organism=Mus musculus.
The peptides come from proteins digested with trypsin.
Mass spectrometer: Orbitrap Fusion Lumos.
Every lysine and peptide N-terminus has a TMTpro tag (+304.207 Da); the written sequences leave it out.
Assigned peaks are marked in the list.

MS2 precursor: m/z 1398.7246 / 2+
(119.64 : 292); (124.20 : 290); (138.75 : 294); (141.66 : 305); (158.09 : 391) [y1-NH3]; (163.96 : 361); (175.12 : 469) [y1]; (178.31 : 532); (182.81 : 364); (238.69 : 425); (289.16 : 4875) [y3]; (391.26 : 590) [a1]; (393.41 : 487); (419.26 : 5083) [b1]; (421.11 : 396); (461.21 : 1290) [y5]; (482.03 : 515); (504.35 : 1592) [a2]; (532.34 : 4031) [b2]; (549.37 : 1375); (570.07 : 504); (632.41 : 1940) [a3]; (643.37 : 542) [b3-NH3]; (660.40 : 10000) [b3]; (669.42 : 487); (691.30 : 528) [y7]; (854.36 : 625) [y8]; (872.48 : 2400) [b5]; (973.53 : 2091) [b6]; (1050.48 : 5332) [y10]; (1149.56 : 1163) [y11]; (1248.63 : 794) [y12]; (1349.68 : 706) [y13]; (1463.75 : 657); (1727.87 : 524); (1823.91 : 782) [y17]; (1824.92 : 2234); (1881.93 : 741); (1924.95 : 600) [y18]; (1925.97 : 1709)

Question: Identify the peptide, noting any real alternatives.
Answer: NLQPDTPYTITVVPVYTEGDGGR - secure